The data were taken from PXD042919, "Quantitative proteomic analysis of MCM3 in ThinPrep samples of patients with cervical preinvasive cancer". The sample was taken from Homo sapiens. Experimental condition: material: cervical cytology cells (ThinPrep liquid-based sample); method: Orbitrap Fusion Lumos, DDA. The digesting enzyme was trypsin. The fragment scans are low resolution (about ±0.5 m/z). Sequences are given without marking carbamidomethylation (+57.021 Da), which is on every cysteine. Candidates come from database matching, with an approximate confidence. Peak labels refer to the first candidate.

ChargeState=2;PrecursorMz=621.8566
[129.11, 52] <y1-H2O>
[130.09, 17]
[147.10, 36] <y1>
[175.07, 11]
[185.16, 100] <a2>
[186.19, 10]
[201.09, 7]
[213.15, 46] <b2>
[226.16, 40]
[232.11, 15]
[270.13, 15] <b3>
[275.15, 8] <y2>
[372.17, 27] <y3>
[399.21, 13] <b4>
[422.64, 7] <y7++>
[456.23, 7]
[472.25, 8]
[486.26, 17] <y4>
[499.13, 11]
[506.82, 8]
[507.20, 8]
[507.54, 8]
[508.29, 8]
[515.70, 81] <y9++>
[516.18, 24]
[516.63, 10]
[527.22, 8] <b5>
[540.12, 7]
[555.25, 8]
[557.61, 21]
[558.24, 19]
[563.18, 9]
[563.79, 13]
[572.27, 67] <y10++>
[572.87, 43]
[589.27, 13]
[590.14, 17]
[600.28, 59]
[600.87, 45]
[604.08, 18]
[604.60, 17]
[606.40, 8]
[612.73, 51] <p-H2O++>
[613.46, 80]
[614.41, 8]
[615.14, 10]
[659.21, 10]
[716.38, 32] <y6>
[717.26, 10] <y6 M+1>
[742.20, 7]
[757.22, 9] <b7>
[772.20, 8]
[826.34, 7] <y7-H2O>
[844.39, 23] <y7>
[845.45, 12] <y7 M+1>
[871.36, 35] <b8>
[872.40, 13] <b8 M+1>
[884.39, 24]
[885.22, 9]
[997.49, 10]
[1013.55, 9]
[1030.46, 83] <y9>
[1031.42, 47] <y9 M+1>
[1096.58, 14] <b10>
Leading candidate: VLGEKTENPKK
Confidence: almost certain, 99%
Modifications: none | Formula: C54H95N15O18 | Calculated mass: 1241.6980 Da | Precursor mass error: +0.6 ppm | Matched intensity: 55% | Bonds covered: 9 of 10 | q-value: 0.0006 | From protein: Glycodelin (PAEP, P09466) | Taxon: Homo sapiens | Observed mass: 1241.699 Da | Order not shown by the fragments: T6-E7